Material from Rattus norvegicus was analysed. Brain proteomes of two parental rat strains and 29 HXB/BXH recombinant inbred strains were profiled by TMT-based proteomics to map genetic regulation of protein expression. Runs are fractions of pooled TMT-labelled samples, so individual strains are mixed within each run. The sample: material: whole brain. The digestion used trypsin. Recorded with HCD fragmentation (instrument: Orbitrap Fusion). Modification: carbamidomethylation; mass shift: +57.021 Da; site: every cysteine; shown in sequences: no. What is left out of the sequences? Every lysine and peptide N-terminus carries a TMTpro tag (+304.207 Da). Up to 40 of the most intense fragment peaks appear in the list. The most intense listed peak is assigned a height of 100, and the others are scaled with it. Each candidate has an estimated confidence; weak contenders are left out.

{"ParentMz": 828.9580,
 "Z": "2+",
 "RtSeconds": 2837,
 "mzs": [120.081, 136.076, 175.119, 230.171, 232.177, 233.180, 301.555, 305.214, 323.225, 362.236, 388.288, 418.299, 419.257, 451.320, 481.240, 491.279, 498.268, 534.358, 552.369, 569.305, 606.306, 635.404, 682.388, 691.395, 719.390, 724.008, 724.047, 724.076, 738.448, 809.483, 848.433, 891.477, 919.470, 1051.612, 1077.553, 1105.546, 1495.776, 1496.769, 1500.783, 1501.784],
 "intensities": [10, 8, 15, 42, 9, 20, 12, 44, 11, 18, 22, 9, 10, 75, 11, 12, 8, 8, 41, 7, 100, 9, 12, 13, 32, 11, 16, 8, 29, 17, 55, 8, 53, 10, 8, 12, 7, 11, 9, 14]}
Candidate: GEDLEAWTK (high, 99%)
Chemical formula: C62[13C]14H119N13[15N]4O23 | Explained intensity: 65% | Bonds covered: 8 of 8 | Protein's organism: Rattus norvegicus | Neutral mass: 1655.901 Da
Peak annotations:
tag ion 305.214
b(1) 362.236
y(1) 451.320
b(2) 491.279
y(2)-H2O 534.358
y(2) 552.369
b(3) 606.306
a(4) 691.395
b(4) 719.390
y(3) 738.448
y(4) 809.483
b(5) 848.433
a(6) 891.477
b(6) 919.470
y(6) 1051.612
a(7) 1077.553
b(7) 1105.546